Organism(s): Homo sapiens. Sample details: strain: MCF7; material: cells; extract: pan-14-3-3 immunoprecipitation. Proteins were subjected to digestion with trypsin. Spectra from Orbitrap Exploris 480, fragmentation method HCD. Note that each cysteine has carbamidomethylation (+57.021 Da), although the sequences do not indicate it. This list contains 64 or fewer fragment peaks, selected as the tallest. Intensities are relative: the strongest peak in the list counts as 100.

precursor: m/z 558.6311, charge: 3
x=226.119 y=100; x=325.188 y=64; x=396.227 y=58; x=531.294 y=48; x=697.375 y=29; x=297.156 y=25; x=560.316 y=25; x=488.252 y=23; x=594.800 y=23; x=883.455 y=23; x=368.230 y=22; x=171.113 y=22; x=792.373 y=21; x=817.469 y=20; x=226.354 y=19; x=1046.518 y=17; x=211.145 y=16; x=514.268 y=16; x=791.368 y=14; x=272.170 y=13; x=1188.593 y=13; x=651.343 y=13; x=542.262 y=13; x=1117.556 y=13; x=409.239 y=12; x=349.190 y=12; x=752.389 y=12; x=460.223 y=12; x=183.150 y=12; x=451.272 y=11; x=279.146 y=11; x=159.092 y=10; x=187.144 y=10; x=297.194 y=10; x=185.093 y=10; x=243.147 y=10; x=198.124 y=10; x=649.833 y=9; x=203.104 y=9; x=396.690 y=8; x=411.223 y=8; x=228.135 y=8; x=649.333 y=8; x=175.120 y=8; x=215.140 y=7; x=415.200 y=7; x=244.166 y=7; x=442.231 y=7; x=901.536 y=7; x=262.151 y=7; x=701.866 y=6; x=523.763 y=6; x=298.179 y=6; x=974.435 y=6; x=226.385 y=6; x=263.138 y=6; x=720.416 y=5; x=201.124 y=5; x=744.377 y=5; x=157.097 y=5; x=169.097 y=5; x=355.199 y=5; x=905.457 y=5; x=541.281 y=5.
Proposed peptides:
* AVTTIAAYWHGTQVR (0.99)
Mods: none | Formula: C76H116N22O21 | Error: +1.7 ppm | Explained intensity: 27% | Organism: Homo sapiens | Measured neutral mass: 1672.871 Da | Peptide ends: one end was not made by the enzyme | Stretches of unproven order: A1-V2, G11-V14
Ion assignments:
159.092	imm. W
171.113	b2
175.120	y1
243.147	y4-H2O 2+
244.166	a3
349.190	y6 2+
355.199	b4-H2O
442.231	y7 2+
523.763	y8 2+
560.316	y5
594.800	y10 2+
651.343	y11 2+
697.375	y6
701.866	y12 2+
752.389	y13 2+
883.455	y7
1046.518	y8
1117.556	y9
1188.593	y10